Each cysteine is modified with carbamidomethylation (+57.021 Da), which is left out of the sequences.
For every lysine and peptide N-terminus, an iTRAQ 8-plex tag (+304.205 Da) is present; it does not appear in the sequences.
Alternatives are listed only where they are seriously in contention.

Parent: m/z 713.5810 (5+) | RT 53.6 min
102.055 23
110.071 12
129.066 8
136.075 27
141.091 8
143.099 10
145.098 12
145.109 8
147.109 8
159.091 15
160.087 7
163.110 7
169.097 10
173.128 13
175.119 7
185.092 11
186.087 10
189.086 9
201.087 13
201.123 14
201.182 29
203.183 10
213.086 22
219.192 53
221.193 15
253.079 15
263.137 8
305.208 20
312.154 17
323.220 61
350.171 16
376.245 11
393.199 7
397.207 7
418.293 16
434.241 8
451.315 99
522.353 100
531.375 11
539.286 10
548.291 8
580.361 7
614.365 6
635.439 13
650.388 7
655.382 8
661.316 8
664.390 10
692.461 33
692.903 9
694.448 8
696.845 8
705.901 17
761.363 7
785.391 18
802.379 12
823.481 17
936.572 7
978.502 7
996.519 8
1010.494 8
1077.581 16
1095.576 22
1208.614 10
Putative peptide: STESSVTVPDVPSIHDLFAEAEAGGAGLAK - 0.90
Elemental formula: C142[13C]14H251N39[15N]2O53
Error: +2.0 ppm
Share of listed intensity explained: 36%
Measured neutral mass: 3562.869 Da
Peak annotations:
- 102.055: E immonium
- 110.071: H immonium
- 186.087: internal-AGG
- 312.154: internal-VPD
- 451.315: y1
- 522.353: y2
- 635.439: y3
- 692.461: y4
- 978.502: b16^2
- 996.519: b7
- 1077.581: b8-18
- 1095.576: b8
- 1208.614: b20^2

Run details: Sample from Penaeus vannamei. Sample details: material: hepatopancreas; treatment: white spot syndrome virus infection; time: 12 h post infection. The peptides result from digestion with trypsin. Tandem mass spectra were obtained on Q Exactive HF.